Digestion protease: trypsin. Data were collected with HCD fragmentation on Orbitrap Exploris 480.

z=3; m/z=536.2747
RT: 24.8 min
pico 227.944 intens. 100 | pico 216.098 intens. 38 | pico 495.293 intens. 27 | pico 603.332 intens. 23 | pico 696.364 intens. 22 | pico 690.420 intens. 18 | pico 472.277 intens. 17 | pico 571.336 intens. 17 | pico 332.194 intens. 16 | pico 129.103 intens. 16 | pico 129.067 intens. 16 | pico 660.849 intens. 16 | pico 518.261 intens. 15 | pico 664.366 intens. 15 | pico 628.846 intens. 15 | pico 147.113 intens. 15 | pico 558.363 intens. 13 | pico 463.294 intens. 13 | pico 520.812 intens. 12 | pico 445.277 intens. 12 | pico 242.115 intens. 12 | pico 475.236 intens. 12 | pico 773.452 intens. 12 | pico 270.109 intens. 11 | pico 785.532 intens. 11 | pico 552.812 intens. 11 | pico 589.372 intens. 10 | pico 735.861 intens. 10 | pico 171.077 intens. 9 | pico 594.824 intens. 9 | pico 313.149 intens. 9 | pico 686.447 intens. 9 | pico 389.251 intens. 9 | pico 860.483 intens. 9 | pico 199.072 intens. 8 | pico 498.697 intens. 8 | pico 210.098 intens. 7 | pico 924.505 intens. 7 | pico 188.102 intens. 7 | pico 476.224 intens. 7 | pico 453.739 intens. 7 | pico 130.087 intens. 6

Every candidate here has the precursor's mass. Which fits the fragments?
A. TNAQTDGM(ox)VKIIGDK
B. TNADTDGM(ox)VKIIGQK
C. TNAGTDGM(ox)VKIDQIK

Answer: B (TNADTDGM(ox)VKIIGQK).

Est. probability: 99%
Annotated peaks: 216.098 [b2] | 495.293 [y9 2+] | 603.332 [y11 2+] | 696.364 [y13 2+] | 571.336 [y11-CH4SO 2+] | 332.194 [y3] | 129.103 [y1-H2O] | 660.849 [y12 2+] | 664.366 [y13-CH4SO 2+] | 628.846 [y12-CH4SO 2+] | 147.113 [y1] | 558.363 [y5] | 463.294 [y9-CH4SO 2+] | 520.812 [y10-CH4SO 2+] | 445.277 [y4] | 270.109 [b3-NH3] | 785.532 [y7] | 552.812 [y10 2+] | 594.824 [y11-NH3 2+] | 199.072 [b2-NH3] | 188.102 [a2] | 130.087 [y1-NH3]